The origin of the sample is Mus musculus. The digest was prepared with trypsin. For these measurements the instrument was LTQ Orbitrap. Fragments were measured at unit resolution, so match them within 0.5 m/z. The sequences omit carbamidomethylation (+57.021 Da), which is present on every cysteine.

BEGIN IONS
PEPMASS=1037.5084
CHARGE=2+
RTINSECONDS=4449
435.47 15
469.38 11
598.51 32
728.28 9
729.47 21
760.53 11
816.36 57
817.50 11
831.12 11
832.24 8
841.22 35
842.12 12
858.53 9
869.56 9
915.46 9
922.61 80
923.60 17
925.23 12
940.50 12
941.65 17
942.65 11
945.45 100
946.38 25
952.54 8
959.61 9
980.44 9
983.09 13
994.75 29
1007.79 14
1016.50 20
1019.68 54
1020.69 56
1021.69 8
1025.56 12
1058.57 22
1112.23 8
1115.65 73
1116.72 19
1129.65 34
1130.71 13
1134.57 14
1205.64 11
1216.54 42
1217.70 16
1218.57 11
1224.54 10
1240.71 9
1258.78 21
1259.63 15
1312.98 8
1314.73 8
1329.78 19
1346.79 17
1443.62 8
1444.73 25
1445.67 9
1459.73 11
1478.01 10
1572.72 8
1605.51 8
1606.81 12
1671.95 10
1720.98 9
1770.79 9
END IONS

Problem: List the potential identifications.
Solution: LLQFQDLTGIESMEQCR[Label:13C(6)], 99%

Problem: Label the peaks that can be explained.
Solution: 469.38 = y3, 598.51 = y4, 728.28 = b6-NH3, 729.47 = y5, 816.36 = y6, 817.50 = y6 isotope, 858.53 = b7, 941.65 = b8-H2O, 942.65 = b8-H2O isotope, 945.45 = y7, 946.38 = y7 isotope, 959.61 = b8, 1016.50 = b9, 1058.57 = y8, 1115.65 = y9, 1116.72 = y9 isotope, 1129.65 = b10, 1130.71 = b10 isotope, 1216.54 = y10, 1217.70 = y10 isotope, 1240.71 = b11-H2O, 1258.78 = b11, 1259.63 = b11 isotope, 1329.78 = y11, 1444.73 = y12, 1445.67 = y12 isotope, 1459.73 = b13-NH3, 1572.72 = y13

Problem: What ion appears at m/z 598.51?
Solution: m/z 598.51 is due to y4, that is, the last 4 residues (EQCR), charge 1+.